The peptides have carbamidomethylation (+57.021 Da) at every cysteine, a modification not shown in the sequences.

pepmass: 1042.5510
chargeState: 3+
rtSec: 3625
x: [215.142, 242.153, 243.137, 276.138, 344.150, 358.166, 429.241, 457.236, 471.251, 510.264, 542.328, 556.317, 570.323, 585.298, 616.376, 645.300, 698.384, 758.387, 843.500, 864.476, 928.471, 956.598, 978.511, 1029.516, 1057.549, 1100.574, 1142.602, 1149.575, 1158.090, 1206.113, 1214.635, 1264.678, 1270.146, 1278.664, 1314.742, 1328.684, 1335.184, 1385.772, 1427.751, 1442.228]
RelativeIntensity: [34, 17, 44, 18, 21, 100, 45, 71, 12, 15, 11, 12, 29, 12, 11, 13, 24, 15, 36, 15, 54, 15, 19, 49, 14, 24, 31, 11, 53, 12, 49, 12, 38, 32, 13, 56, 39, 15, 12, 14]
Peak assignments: 616.376 is y5; 843.500 is y7; 956.598 is y8; 1314.742 is y11; 1385.772 is y12; 1100.574 is y20++; 1158.090 is y21++; 1214.635 is y22++; 1278.664 is y23++; 1335.184 is y24++; 1442.228 is y26++; 243.137 is b2; 358.166 is b3; 457.236 is b4; 570.323 is b5; 698.384 is b6; 1149.575 is y21-NH3++; 1206.113 is y22-NH3++; 1270.146 is y23-NH3++; 215.142 is a2; 429.241 is a4; 542.328 is a5; 242.153 is LQ internal; 344.150 is EDV internal
Shortlist:
- IEDVLQIDSSNAGHNFATEQINLNELLK	fairly high, 90%
Modifications: none | Formula: C135H217N37O48 | Theoretical neutral mass: 3124.5677 Da | Error: +20.3 ppm | Residues whose order the peaks leave open: I1-E2, S9-F16, T18-Q20, N22-L23, N24-K28
Another precursor seems to contribute: ELGIDMVWLTPM(+15.99)QPSPQK [z=2] - 556.317 is y5; 758.387 is b7; 928.471 is y8; 1029.516 is y9; 1057.549 is b9; 1142.602 is y10; 1328.684 is y11; 1427.751 is y12

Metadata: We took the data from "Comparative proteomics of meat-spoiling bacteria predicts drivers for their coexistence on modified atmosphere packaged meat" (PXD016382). Experimental condition: material: bacterial cells; medium: meat simulation medium; time: exponential growth phase. Proteins were digested with trypsin. Instrument used: Q Exactive HF-X. Fragmentation used: HCD.